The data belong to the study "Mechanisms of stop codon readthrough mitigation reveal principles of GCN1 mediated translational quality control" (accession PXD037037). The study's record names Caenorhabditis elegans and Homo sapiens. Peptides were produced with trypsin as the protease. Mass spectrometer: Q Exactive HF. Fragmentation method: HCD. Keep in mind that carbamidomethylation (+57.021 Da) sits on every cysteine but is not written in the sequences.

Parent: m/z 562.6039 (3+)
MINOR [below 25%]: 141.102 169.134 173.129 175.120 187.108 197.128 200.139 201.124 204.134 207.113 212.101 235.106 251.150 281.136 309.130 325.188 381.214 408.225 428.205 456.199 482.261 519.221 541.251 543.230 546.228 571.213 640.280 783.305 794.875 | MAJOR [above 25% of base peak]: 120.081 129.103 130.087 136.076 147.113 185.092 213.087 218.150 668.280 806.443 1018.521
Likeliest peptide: PDFGGGHPDPNLTYAK - 99%
Formula: C76H108N20O24; Calculated mass: 1684.7845 Da; Mass error: +3.2 ppm; Share of listed intensity explained: 78%; Cleavages seen: 9 of 15; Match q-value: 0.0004; Protein's organism: Caenorhabditis elegans
Peak labels:
m/z 120.081: F immonium
m/z 129.103: y1-H2O
m/z 130.087: y1-NH3
m/z 136.076: Y immonium
m/z 147.113: y1
m/z 185.092: a2
m/z 200.139: y2-H2O
m/z 201.124: y2-NH3
m/z 207.113: int(YA-CO)
m/z 212.101: int(PN)
m/z 213.087: b2
m/z 218.150: y2
m/z 235.106: int(YA)
m/z 309.130: int(GGGH)
m/z 325.188: int(PNL)
m/z 381.214: y3
m/z 482.261: y4
m/z 546.228: b11^2
m/z 640.280: a7
m/z 668.280: b7
m/z 794.875: y15^2
m/z 806.443: y7
m/z 1018.521: y9